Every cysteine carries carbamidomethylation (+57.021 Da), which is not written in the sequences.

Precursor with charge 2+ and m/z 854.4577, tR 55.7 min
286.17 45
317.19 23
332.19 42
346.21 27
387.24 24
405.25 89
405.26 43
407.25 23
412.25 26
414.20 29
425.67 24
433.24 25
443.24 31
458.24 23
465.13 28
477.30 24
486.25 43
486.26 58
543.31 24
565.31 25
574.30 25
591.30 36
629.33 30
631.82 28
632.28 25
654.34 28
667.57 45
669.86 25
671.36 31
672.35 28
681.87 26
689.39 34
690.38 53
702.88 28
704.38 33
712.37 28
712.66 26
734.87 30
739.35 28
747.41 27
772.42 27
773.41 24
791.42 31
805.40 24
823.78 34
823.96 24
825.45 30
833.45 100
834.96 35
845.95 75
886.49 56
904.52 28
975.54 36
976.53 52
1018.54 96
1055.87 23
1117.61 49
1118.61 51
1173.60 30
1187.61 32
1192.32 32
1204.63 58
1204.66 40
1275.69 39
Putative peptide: TLAFASVDLTNK(carb)VTGK [likely, 65%]; else TLAFASVDLTNKVTGK(carb) [unlikely, 20%]
What each peak is for the leading candidate: 286.17 b3+ | 332.19 LAF internal | 405.25 a4+ | 433.24 b4+ | 486.26 b5-H2O+ | 591.30 b6+ | 629.33 y12-H2O++ | 689.39 y6+ | 690.38 b7+ | 702.88 y13-H2O++ | 747.41 y14++ | 772.42 y7-H2O+ | 773.41 y7-NH3+ | 805.40 b8+ | 845.95 parent-NH3++ | 886.49 y8-NH3+ | 1018.54 y9+ | 1117.61 y10+ | 1118.61 y10+ M+1 | 1187.61 y11-NH3+ | 1204.66 y11+ | 1275.69 y12+

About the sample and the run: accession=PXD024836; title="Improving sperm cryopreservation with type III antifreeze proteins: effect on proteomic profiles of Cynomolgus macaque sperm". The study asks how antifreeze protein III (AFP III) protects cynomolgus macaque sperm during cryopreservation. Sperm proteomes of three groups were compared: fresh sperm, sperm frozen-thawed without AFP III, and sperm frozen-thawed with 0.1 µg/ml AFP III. Conditions of this sample: organism: Macaca fascicularis; material: sperm. Enzyme used for proteolysis: trypsin. Spectra were acquired on timsTOF Pro.